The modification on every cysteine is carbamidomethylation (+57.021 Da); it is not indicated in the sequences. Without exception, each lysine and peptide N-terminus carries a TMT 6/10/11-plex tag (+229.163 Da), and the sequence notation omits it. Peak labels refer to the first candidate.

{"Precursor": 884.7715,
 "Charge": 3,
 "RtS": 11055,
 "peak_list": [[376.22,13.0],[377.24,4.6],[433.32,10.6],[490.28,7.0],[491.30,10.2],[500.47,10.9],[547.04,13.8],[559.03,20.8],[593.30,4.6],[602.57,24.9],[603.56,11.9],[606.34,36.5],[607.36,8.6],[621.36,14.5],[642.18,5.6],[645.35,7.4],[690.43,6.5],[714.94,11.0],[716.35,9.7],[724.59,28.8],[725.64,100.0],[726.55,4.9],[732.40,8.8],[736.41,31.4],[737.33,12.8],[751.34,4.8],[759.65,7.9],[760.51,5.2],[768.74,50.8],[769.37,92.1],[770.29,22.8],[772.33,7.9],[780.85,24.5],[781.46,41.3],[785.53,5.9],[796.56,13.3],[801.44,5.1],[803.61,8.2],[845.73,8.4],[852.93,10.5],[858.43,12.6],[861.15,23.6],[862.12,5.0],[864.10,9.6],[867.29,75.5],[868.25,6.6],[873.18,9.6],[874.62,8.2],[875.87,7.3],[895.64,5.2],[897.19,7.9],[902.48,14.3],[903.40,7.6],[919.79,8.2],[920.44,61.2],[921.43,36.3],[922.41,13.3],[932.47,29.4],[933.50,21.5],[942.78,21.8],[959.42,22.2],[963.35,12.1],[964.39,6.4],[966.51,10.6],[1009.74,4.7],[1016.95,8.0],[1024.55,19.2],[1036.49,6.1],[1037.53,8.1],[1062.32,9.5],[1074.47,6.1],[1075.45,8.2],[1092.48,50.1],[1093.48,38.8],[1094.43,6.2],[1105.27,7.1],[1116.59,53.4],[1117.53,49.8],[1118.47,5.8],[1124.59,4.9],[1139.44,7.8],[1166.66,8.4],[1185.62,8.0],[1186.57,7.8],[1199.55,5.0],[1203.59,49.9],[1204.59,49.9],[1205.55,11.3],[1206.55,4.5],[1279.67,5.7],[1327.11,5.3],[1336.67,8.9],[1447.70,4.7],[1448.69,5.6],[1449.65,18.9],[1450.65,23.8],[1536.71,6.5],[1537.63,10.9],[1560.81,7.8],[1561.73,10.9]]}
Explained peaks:
376.22: y1
377.24: y1 M+1
491.30: y2
547.04: y6++
602.57: b9++
606.34: y3
607.36: y3 M+1
621.36: b3
724.59: b11++
725.64: y9++
736.41: b4
737.33: b4 M+1
751.34: y4-H2O
768.74: y10++
769.37: y4
770.29: y4 M+1
780.85: b12++
861.15: b13++
867.29: y12++
902.48: b6-H2O
903.40: b6-H2O M+1
920.44: b6
921.43: b6 M+1
932.47: y5
933.50: y5 M+1
942.78: b14++
959.42: y14++
1016.95: y15++
1074.47: y6-H2O
1075.45: y6-NH3
1092.48: y6
1093.48: y6 M+1
1116.59: b8
1185.62: b9-H2O
1203.59: b9
1205.55: y7
1206.55: y7 M+1
1447.70: b11
1449.65: y9
1536.71: y10
1560.81: b12
Best candidate: EVYDPSPVSPFICYYDDK
How sure: very high, 99%
Modifications: only the fixed ones | Theoretical neutral mass: 2651.2871 Da | Matched intensity: 63% | Backbone bonds with an ion: 12 of 17 | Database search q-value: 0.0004 | Source protein: Zinc finger CCHC domain-containing protein 7 (ZCCHC7, Q8N3Z6) | Position in protein: 367-384 | Organism: Homo sapiens | Observed mass: 2651.293 Da

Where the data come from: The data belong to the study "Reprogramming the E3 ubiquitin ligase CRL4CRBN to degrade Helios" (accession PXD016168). Derived from Homo sapiens. Sample details: run type: fraction series; strain: Jurkat; material: cells; health: T-cell acute lymphoblastic leukemia cell line; time: 4 hours; tmt channels: vehicle (DMSO) x3, ALV1 1 µM, ALV2 1 µM; fraction: 2. Digestion: trypsin. How were the spectra acquired? On Orbitrap Fusion Lumos, using CID. MS2 resolution: low (0.5 m/z tolerance).